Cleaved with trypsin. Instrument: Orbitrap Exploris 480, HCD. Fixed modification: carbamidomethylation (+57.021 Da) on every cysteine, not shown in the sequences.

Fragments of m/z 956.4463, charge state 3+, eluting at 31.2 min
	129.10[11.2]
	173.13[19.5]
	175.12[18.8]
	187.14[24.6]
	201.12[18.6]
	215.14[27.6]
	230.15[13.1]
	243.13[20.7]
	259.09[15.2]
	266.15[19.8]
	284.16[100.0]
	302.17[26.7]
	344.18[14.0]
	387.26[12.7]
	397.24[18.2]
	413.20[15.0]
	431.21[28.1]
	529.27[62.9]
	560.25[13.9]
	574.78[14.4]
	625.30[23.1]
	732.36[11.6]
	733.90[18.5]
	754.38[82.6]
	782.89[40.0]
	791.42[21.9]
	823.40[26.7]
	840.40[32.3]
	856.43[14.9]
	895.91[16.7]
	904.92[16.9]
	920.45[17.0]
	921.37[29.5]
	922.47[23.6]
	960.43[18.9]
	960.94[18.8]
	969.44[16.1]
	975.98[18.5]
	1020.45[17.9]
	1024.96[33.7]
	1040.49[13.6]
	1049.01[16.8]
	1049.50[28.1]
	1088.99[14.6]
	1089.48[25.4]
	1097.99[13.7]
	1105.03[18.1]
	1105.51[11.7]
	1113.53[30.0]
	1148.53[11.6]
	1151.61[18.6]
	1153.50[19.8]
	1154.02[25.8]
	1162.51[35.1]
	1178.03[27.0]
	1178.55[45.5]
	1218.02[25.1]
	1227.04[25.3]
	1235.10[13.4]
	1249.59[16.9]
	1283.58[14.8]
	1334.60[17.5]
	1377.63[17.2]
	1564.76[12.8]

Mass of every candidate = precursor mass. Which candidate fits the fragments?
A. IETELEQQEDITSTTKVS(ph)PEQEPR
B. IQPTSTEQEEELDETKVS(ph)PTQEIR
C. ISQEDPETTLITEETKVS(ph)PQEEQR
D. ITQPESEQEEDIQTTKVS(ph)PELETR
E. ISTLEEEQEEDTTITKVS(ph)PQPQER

Candidate E.

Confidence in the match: 99%
Interpreted peaks: y1 +R = 175.12, y4 +PQE = 529.27, y6 +PQ = 754.38, y7 +S(ph) = 921.37, y8 +V = 1020.45, y9 +K = 1148.53, y9 2+ = 574.78, y10 +T = 1249.59, y10 2+ = 625.30, y12 2+ +TI = 732.36, y13 +T = 1564.76, y13 2+ = 782.89, y14 2+ +D = 840.40, y15 2+ +E = 904.92, y16 2+ +E = 969.44, y18 2+ +EQ = 1097.99, y19 2+ +E = 1162.51, y20 2+ +E = 1227.04, y21 2+ +L = 1283.58, y23 2+ +ST = 1377.63, b2 +IS = 201.12, b3 +T = 302.17, y7-H3PO4 = 823.40, y8-H3PO4 = 922.47, y10-H3PO4 = 1151.61, y13-H3PO4 2+ = 733.90, y14-H3PO4 2+ = 791.42, y15-H2O 2+ = 895.91, y16-H3PO4 2+ = 920.45, y16-H2O 2+ = 960.43, y16-NH3 2+ = 960.94, y17-NH3 2+ = 1024.96, y18-H3PO4 2+ = 1049.01, y18-H2O 2+ = 1088.99, y18-NH3 2+ = 1089.48, y19-H3PO4 2+ = 1113.53, y19-H2O 2+ = 1153.50, y20-H3PO4 2+ = 1178.03, y20-H2O 2+ = 1218.02, b3-H2O = 284.16, b4-H2O = 397.24, a2 = 173.13, TL-CO internal = 187.14, TL internal = 215.14, TK internal = 230.15, LE internal = 243.13, EE internal = 259.09, TLE internal = 344.18, STLE internal = 431.21